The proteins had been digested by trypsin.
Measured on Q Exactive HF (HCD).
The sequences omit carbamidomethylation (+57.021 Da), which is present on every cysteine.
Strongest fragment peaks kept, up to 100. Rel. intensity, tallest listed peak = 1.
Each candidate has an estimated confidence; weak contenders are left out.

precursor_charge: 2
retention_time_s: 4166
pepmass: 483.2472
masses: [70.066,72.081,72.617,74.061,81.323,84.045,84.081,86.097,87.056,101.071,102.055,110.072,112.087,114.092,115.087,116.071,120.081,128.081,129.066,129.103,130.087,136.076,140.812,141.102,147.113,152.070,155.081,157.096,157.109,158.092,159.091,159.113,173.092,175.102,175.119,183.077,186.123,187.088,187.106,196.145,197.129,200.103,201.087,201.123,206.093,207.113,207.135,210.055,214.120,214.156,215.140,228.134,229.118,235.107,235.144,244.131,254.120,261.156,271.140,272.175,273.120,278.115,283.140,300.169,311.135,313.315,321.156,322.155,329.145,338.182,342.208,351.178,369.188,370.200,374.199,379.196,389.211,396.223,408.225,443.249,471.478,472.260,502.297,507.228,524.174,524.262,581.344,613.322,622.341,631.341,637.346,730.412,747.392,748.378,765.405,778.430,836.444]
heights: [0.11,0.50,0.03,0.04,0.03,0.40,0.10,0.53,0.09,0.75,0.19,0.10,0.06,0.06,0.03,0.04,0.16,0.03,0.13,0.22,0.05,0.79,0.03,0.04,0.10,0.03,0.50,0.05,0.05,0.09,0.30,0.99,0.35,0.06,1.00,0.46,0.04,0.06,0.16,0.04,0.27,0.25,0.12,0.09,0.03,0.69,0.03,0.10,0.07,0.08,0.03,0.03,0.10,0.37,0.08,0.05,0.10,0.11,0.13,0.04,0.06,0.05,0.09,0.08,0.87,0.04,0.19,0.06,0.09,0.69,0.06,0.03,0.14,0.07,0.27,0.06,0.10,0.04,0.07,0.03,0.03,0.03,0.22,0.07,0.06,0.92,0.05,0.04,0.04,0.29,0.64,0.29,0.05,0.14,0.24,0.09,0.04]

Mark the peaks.
175.12 (y1 +R), 338.18 (y2 +Y), 524.26 (y3 +W), 637.35 (y4 +L), 765.41 (y5 +Q), 836.44 (y6 +A), 201.09 (b2 +EA), 329.15 (b3 +Q), 157.11 (y1-18), 158.09 (y1-17), 321.16 (y2-17), 748.38 (y5-17), 183.08 (b2-18), 311.14 (b3-18), 102.06 (a1), 173.09 (a2), 200.10 (int AQ), 272.18 (int LW-28), 300.17 (int LW), 84.05 (immonium E-18), 86.10 (immonium L/I), 101.07 (immonium Q), 112.09 (immonium R-17), 136.08 (immonium Y), 159.09 (immonium W)

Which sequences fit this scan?
1. EAQLWYR	99%

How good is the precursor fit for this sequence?
We calculate m/z 483.2456, so the error is +3.3 ppm.

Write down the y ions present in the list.
y1, y2, y3, y4, y5 and y6.